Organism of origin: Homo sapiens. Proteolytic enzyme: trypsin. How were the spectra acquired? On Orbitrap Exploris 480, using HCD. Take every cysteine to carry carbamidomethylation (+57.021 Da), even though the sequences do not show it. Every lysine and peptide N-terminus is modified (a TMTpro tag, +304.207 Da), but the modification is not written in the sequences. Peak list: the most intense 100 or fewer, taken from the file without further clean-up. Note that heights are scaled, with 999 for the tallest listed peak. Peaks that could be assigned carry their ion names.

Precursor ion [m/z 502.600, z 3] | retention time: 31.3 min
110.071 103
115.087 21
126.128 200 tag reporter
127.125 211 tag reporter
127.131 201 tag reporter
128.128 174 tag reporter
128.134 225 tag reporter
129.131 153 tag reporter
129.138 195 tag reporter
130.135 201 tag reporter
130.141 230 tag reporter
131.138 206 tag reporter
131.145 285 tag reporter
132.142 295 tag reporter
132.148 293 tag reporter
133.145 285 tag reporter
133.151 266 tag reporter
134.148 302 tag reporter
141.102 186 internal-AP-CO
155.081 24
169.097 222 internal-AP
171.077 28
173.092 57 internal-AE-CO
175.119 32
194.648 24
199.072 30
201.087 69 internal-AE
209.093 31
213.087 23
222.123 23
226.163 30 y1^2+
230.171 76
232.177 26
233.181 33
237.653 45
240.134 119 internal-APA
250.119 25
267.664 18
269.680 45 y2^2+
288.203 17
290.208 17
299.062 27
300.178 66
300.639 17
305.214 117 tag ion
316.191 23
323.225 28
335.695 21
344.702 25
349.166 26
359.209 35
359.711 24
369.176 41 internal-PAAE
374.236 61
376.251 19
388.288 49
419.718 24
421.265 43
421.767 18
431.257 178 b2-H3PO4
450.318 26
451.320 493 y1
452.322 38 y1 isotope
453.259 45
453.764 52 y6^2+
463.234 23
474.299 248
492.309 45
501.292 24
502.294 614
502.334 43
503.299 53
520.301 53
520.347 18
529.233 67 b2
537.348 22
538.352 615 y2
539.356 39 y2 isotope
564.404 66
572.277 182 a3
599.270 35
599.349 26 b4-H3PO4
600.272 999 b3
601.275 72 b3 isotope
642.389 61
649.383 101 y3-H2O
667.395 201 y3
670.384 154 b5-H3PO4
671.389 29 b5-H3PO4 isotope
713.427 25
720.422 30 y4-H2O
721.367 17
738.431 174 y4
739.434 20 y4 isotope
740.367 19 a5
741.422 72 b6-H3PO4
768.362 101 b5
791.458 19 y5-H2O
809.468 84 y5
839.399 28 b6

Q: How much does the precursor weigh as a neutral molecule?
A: 1504.778 Da, which is the difference m/z − 1.00728 multiplied by 3.

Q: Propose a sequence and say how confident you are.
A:
1. S(+79.97)GAPAAESK (very high)

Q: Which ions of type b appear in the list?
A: b2, b3, b5 and b6.

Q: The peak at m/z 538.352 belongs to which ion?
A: The ion y2 accounts for m/z 538.352: the last 2 residues (SK), charge 1+.

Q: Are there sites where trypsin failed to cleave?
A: No, none.

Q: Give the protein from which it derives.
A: 14 kDa phosphohistidine phosphatase (PHPT1, Q9NRX4), residues 33 to 41.